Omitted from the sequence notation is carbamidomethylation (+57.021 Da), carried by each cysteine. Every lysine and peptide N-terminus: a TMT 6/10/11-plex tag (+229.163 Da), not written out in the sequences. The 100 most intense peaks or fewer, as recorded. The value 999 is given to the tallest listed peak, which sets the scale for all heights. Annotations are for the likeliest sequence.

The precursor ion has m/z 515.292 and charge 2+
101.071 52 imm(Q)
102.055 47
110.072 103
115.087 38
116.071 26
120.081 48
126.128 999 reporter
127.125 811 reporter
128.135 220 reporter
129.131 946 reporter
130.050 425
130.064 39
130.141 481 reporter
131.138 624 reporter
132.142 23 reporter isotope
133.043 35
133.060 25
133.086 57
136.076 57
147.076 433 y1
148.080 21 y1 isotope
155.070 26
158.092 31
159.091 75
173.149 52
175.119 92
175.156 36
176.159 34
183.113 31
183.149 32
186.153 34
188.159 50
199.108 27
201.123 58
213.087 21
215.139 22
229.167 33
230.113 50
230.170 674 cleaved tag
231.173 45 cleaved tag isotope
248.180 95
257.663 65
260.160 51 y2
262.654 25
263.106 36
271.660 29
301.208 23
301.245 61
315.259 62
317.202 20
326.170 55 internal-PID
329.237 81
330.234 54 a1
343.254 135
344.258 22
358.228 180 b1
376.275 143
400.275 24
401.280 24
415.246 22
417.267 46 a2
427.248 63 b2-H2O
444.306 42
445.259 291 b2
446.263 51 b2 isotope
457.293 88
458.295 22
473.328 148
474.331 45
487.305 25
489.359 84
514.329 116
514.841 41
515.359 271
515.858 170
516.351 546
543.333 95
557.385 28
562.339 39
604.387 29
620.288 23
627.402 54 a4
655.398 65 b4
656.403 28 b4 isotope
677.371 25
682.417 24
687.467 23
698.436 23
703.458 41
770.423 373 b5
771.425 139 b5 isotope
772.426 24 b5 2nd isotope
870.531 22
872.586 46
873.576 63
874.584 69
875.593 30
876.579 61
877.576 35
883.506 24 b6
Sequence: QSPIDLQ 90%
Modified residues: only the fixed ones | Calculated mass: 1028.5705 Da | Protein: Carbonic anhydrase (CA6, B7X749) | Position in protein: 45-51 | Measured neutral mass: 1028.569 Da | Cleavage: one end was not made by the enzyme | Stretches of unproven order: P3-I4

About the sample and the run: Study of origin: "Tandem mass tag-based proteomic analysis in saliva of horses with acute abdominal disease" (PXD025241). organism=Equus caballus. Saliva collected by Salivette; acetone precipitation, DTT reduction, iodoacetamide alkylation, trypsin digestion, TMT 6-plex labelling with pooled internal standard; nano-LC (UltiMate 3000 RSLCnano) with Q Exactive Plus MS/MS. Peptides were generated by digestion with trypsin. Instrument = Q Exactive Plus.